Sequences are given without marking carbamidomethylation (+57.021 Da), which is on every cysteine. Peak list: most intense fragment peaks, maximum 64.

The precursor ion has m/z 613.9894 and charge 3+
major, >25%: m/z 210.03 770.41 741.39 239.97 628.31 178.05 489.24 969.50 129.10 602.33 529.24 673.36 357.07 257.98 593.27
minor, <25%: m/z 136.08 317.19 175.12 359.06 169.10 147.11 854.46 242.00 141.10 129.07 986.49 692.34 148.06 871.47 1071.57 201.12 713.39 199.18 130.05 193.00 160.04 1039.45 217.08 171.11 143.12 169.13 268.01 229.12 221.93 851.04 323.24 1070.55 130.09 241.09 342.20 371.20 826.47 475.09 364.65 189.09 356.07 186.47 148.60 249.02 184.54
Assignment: RGAEDVLLDTPALGDAAR
Conf.: 99%
Modified residues: none
Formula: C77H130N24O28
Precursor mass error: -1.2 ppm
Matched intensity: 39%
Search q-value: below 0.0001
Protein match: Uncharacterized protein (LtaPh_3023500, A0A640KM91)
Position in protein: 176-193
Fragment ions: 175.12 is y1; 317.19 is y3; 342.20 is internal LLD; 371.20 is b7(2+); 489.24 is y5; 529.24 is b5; 602.33 is y6; 628.31 is b6; 673.36 is y7; 713.39 is a7; 741.39 is b7; 770.41 is y8; 969.50 is b9; 986.49 is y10; 1070.55 is b10

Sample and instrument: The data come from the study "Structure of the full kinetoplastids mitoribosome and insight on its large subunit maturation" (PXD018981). Species listed for the study: Leishmania tarentolae and Trypanosoma cruzi cruzi. The sample was digested using trypsin. The measurements used Q Exactive as the mass spectrometer and HCD for fragmentation.